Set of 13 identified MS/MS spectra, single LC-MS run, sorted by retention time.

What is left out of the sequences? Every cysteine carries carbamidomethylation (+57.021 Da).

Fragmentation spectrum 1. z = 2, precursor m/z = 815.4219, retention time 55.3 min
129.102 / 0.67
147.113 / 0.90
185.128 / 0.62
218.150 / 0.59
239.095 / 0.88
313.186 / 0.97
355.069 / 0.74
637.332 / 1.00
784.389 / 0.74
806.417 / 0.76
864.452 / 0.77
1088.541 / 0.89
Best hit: ALQAGTSHNLGTNFAK
Reliability: 0.90
Lower-ranked matches: none found
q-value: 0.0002
Interpreted peaks:
  147.113 y1
  218.150 y2
  637.332 y6
  864.452 y8
  1088.541 y10
  185.128 b2
  313.186 b3
  129.102 y1-18
  806.417 prec-18(2+)

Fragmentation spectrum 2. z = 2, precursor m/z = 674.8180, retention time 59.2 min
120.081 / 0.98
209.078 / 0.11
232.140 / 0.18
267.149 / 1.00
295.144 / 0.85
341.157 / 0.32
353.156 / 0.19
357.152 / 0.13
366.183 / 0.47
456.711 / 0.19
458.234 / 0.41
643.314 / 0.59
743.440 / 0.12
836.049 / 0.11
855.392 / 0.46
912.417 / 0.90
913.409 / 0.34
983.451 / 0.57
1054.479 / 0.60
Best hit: FFAAGPDGQPEGR
Reliability: 0.99
Lower-ranked matches: none found
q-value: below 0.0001
Interpreted peaks:
  232.140 y2
  458.234 y4
  643.314 y6
  855.392 y8
  912.417 y9
  456.711 y9(2+)
  983.451 y10
  1054.479 y11
  295.144 b2
  366.183 b3
  267.149 a2
  120.081 Imm-F

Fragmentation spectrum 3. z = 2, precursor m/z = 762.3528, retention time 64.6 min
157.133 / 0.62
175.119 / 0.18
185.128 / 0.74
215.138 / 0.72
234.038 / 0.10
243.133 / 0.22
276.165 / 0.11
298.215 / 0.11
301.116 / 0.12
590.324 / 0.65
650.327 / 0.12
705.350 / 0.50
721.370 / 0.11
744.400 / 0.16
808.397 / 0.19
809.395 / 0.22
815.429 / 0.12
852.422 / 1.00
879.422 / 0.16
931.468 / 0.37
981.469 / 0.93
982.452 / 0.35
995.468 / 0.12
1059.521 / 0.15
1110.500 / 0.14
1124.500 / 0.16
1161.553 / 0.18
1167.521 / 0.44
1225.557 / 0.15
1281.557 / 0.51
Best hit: LENGEEFDNSITR
Reliability: 0.99
Lower-ranked matches: none found
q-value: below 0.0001
Interpreted peaks:
  175.119 y1
  276.165 y2
  590.324 y5
  705.350 y6
  852.422 y7
  981.469 y8
  1110.500 y9
  1167.521 y10
  1281.557 y11
  243.133 b2
  215.138 a2

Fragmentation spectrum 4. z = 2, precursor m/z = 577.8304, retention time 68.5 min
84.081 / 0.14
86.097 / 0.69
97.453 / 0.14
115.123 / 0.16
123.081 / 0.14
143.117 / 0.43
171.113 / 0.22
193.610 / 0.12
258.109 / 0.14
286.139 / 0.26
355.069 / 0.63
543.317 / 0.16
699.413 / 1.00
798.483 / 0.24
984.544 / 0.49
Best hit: VADAVGVTLGPR
Reliability: 0.90
Lower-ranked matches: none found
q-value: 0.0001
Interpreted peaks:
  699.413 y7
  798.483 y8
  984.544 y10
  171.113 b2
  286.139 b3
  143.117 a2
  258.109 int(ADA)
  86.097 Imm-L/I

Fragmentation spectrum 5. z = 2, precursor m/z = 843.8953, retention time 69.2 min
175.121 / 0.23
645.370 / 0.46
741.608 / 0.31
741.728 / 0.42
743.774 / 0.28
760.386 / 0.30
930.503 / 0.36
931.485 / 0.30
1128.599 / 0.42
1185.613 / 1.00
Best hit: QEDEGPTGLDINSGVR
Reliability: 0.90
Lower-ranked matches: none found
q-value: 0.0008
Interpreted peaks:
  175.121 y1
  645.370 y6
  760.386 y7
  930.503 y9
  1128.599 y11
  1185.613 y12

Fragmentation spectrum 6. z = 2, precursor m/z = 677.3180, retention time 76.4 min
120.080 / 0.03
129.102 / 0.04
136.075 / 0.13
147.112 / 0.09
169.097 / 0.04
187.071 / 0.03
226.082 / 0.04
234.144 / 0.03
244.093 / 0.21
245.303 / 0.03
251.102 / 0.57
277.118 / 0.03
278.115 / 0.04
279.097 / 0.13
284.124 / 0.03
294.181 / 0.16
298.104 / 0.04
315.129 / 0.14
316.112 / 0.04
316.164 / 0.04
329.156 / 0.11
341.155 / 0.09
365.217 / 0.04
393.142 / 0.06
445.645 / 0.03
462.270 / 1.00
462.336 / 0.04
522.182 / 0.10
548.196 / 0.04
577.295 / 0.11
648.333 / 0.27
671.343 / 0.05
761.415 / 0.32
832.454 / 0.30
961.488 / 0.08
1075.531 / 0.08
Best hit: DYNEAIADPAFK
Reliability: 0.99
Lower-ranked matches: none found
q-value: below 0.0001
Interpreted peaks:
  147.112 y1
  294.181 y2
  365.217 y3
  462.270 y4
  577.295 y5
  648.333 y6
  761.415 y7
  832.454 y8
  961.488 y9
  1075.531 y10
  279.097 b2
  393.142 b3
  522.182 b4
  129.102 y1-18
  251.102 a2
  169.097 int(PA)
  187.071 int(AD)
  226.082 int(NE-18)
  244.093 int(NE)
  278.115 int(YN)
  284.124 int(ADP)
  315.129 int(NEA)
  316.164 int(PAF)
  120.080 Imm-F
  136.075 Imm-Y

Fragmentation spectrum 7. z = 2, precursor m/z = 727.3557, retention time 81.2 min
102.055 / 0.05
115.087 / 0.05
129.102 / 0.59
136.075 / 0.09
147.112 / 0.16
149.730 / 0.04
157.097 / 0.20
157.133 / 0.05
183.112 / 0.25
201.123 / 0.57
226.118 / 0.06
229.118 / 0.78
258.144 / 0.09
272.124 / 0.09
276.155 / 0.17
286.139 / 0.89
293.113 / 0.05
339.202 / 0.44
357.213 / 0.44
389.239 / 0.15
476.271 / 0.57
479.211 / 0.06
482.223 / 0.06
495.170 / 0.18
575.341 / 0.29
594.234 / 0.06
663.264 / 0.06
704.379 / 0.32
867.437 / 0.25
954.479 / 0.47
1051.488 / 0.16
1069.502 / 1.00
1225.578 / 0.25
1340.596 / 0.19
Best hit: LDGVDSYEVSLEK
Reliability: 0.99
Lower-ranked matches: none found
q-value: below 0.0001
Interpreted peaks:
  147.112 y1
  276.155 y2
  389.239 y3
  476.271 y4
  575.341 y5
  704.379 y6
  867.437 y7
  954.479 y8
  1069.502 y9
  229.118 b2
  286.139 b3
  129.102 y1-18
  1051.488 y9-18
  482.223 b5-18
  201.123 a2
  258.144 a3
  157.097 int(GV)
  272.124 int(DGV)
  293.113 int(YE)
  479.211 int(SYEV)
  495.170 int(DSYE)
  102.055 Imm-E
  136.075 Imm-Y

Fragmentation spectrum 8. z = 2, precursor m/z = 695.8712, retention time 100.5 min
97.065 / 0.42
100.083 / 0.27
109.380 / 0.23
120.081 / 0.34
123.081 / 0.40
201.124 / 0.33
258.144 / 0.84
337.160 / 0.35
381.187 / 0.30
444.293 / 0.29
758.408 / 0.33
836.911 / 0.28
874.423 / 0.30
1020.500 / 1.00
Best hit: LSGLVNRDELM(+15.99)K
Reliability: 0.90
Lower-ranked matches: none found
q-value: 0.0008
Interpreted peaks:
  1020.500 y8
  201.124 b2
  258.144 b3

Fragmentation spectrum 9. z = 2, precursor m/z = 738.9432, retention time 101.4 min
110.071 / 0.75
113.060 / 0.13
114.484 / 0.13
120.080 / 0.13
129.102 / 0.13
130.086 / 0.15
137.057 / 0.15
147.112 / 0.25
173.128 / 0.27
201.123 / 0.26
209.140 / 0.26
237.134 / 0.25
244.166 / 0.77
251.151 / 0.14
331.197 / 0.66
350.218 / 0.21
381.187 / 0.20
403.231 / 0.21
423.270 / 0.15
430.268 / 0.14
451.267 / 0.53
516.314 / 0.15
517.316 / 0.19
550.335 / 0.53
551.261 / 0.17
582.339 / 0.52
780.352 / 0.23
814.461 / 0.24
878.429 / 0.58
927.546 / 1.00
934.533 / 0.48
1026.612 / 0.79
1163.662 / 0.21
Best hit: SIIHVIDGVIVSPK
Reliability: 0.99
Lower-ranked matches: none found
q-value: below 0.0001
Interpreted peaks:
  147.112 y1
  244.166 y2
  331.197 y3
  430.268 y4
  350.218 y7(2+)
  814.461 y8
  927.546 y9
  1026.612 y10
  1163.662 y11
  582.339 y11(2+)
  201.123 b2
  451.267 b4
  550.335 b5
  934.533 b9
  129.102 y1-18
  130.086 y1-17
  173.128 a2
  423.270 a4
  209.140 int(HV-28)
  237.134 int(HV)
  251.151 int(IH)
  110.071 Imm-H

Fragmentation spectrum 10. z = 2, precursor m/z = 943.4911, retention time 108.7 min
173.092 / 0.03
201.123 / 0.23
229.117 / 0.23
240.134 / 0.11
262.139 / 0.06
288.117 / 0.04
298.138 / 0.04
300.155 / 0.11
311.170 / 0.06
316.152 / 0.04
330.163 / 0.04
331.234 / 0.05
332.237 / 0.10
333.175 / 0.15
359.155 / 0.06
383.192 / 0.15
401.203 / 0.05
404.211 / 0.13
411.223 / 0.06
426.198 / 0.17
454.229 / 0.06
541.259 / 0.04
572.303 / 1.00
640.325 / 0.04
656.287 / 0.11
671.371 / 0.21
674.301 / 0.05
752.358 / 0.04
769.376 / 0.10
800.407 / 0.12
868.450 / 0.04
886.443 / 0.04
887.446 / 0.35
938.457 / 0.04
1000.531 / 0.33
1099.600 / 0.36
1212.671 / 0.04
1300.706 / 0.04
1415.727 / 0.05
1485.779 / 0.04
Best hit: DIATADSIVLSEVPAAADK
Reliability: 0.99
Lower-ranked matches: none found
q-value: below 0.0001
Interpreted peaks:
  262.139 y2
  333.175 y3
  404.211 y4
  572.303 y6
  671.371 y7
  800.407 y8
  887.446 y9
  1000.531 y10
  1099.600 y11
  1212.671 y12
  1485.779 y15
  229.117 b2
  300.155 b3
  401.203 b4
  674.301 b7
  886.443 b9
  316.152 y3-17
  383.192 b4-18
  454.229 b5-18
  656.287 b7-18
  769.376 b8-18
  868.450 b9-18
  201.123 a2
  173.092 int(AT)
  240.134 int(PAA)
  288.117 int(TAD)
  311.170 int(PAAA)
  330.163 int(LSE)
  359.155 int(ATAD)
  426.198 int(PAAAD)

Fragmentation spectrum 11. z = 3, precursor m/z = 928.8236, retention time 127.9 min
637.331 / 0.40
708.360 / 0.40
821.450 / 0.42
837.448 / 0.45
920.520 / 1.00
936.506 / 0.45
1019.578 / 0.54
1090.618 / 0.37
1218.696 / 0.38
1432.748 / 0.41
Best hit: QLSQHALQTSASGGLSGAAVVLAADYLR
Reliability: 0.90
Lower-ranked matches: none found
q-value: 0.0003
Interpreted peaks:
  637.331 y5
  708.360 y6
  821.450 y7
  920.520 y8
  1019.578 y9
  1090.618 y10
  1218.696 y12
  837.448 y18-17(2+)

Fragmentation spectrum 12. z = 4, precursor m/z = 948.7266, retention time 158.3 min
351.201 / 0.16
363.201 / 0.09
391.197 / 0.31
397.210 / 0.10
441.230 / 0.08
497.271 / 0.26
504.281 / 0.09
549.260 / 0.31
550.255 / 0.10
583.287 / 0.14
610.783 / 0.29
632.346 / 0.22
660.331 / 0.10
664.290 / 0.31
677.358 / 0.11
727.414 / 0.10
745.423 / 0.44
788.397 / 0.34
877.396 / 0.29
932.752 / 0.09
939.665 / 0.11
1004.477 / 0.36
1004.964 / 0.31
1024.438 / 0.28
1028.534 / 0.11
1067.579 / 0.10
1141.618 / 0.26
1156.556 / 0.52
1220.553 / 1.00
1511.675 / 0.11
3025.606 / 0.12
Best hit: TAAFIQIPDALWSTGVIPGLTQYQPVM(+15.99)NVDSATDR
Reliability: 0.90
Lower-ranked matches: none found
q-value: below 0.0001
Interpreted peaks:
  549.260 y5
  664.290 y6
  877.396 y8
  1024.438 y9
  1220.553 y11
  610.783 y11(2+)
  1511.675 y13
  1004.477 y18(2+)
  391.197 b4
  504.281 b5
  632.346 b6
  745.423 b7
  1028.534 b10
  1141.618 b11
  1156.556 y11-64
  727.414 b7-18
  363.201 a4
  397.210 int(IPDA)
  497.271 int(PGLTQ)
  583.287 int(PDALW)
  660.331 int(PGLTQY)

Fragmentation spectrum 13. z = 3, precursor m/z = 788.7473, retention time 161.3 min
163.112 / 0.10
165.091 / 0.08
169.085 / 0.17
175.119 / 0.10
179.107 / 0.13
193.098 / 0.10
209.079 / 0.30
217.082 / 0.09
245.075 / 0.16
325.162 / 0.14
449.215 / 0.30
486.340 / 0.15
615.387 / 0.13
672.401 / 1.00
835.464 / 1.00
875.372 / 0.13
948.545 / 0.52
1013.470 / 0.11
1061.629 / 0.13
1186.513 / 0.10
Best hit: DEASGTSQVISEVLLYGEVVLR
Reliability: 0.90
Lower-ranked matches: none found
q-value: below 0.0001
Interpreted peaks:
  175.119 y1
  486.340 y4
  615.387 y5
  672.401 y6
  835.464 y7
  948.545 y8
  1061.629 y9
  245.075 b2
  875.372 b9
  1186.513 b12-18
  217.082 a2

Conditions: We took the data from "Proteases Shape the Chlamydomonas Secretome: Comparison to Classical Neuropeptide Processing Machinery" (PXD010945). The biological source of the sample is Chlamydomonas reinhardtii. Soluble secretome of mating Chlamydomonas reinhardtii gametes (plus and minus mixed) was analysed to find proteases and cleaved extracellular matrix proteins such as pherophorins. Proteins were fractionated by SDS-PAGE gel slices and identified by LC-MS/MS. Runs are replicate secretome preparations without a comparison between conditions. The protein sample was treated with trypsin for digestion. Recorded on Orbitrap Fusion.